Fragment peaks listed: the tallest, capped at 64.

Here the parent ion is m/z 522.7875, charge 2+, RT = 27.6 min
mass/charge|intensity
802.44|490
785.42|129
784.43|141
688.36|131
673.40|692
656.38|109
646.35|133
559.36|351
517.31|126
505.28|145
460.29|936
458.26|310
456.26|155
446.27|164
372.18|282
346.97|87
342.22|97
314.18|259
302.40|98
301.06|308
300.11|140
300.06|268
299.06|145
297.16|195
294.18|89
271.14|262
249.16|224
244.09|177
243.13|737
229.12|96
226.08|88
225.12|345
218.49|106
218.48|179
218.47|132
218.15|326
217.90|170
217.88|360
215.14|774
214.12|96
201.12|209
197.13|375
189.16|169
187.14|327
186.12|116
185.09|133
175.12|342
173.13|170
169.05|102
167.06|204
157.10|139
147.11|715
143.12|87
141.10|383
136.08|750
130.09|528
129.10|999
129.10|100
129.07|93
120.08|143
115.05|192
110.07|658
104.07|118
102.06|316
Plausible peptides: {"ELENVK(gg)AK": "99%"}
Modifications: a diglycine remnant of ubiquitin on K6; Formula: C44H77N13O16; Theoretical neutral mass: 1043.5611 Da; Intensity explained: 52%; Cleavages seen: 6 of 7; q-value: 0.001; Protein match: Uveal autoantigen with coiled-coil domains and ankyrin repeats (UACA, Q9BZF9); Position in protein: 670-677; Organism: Homo sapiens
Annotation:
m/z 147.11: y1
m/z 218.15: y2
m/z 460.29: y3
m/z 559.36: y4
m/z 673.40: y5
m/z 802.44: y6
m/z 243.13: b2
m/z 372.18: b3
m/z 129.10: y1-H2O
m/z 130.09: y1-NH3
m/z 201.12: y2-NH3
m/z 656.38: y5-NH3
m/z 784.43: y6-H2O
m/z 785.42: y6-NH3
m/z 225.12: b2-H2O
m/z 102.06: a1
m/z 215.14: a2
m/z 186.12: internal NV-CO
m/z 214.12: internal NV
m/z 226.08: internal EN-H2O
m/z 244.09: internal EN
m/z 314.18: internal K(gg)A
m/z 342.22: internal VK(gg)
m/z 456.26: internal NVK(gg)

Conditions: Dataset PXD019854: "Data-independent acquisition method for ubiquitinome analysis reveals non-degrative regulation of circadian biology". Origin (species): Homo sapiens. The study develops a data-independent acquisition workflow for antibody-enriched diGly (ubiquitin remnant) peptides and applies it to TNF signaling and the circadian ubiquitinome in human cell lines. Experimental condition: strain: U2OS; material: cells; treatment: MG132 (proteasome inhibitor); dose: 10 µM; time: 4 h; medium: DMEM with 10% fetal bovine serum; extract: diGly (K-ε-GG) antibody enrichment; fraction: pool P1. The peptides come from proteins digested with trypsin. Fragmentation: HCD; instrument: Q Exactive.